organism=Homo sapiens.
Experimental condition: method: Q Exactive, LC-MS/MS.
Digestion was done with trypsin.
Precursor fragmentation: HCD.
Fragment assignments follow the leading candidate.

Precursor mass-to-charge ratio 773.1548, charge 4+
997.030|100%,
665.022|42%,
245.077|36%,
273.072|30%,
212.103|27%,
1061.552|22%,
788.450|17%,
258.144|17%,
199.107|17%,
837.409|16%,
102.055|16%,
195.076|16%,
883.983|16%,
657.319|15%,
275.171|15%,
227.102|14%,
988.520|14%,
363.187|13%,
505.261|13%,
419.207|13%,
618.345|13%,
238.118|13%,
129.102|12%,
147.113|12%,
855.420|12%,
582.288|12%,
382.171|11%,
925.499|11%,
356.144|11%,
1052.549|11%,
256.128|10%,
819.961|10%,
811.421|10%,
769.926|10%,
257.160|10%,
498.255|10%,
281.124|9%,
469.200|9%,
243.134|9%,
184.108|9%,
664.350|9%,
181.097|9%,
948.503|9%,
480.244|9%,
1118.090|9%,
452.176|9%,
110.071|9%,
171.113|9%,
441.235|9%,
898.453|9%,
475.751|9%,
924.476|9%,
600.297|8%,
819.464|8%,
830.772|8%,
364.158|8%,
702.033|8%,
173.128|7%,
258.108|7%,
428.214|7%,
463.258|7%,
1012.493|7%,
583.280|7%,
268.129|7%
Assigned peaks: 147.11 (y1+ +K) | 275.17 (y2+ +Q) | 505.26 (y4+ +TE) | 618.35 (y5+ +L) | 788.45 (y7+ +GI) | 463.26 (y8++ +H) | 769.93 (y13++) | 819.46 (y14++ +V) | 883.98 (y15++ +E) | 948.50 (y16++ +E) | 997.03 (y17++ +P) | 665.02 (y17+++) | 1061.55 (y18++ +E) | 1118.09 (y19++ +L) | 830.77 (y22+++ +GPT) | 212.10 (b2+ +NP) | 600.30 (b6+) | 657.32 (b7+ +G) | 855.42 (b9+ +PT) | 129.10 (y1-H2O+) | 257.16 (y2-H2O+) | 258.14 (y2-NH3+) | 988.52 (y17-NH3++) | 1052.55 (y18-H2O++) | 195.08 (b2-NH3+) | 281.12 (b3-H2O+) | 382.17 (b4-H2O+) | 469.20 (b5-H2O+) | 582.29 (b6-H2O+) | 837.41 (b9-H2O+) | 184.11 (a2+) | 171.11 (internal LG) | 181.10 (internal PT-H2O) | 199.11 (internal PT) | 227.10 (internal EP) | 238.12 (internal GPT-H2O) | 243.13 (internal LE) | 256.13 (internal GPT) | 258.11 (internal EQ) | 356.14 (internal EPE) | 441.24 (internal PTLE) | 102.06 (imm(E)) | 110.07 (imm(H)) | 819.96 (y14++ isotope)
Candidate peptides:
* NPSTSLGPTLEPEEVVNRLMHGILTEQK - almost certain, 98%
Mods: none; Elemental formula: C133H221N37O45S; Calculated mass: 3088.5863 Da; Explained intensity: 74%; Residues whose order the peaks leave open: N1-P2, S3-L6, P8-T9, V16-M20, G22-I23, T25-E26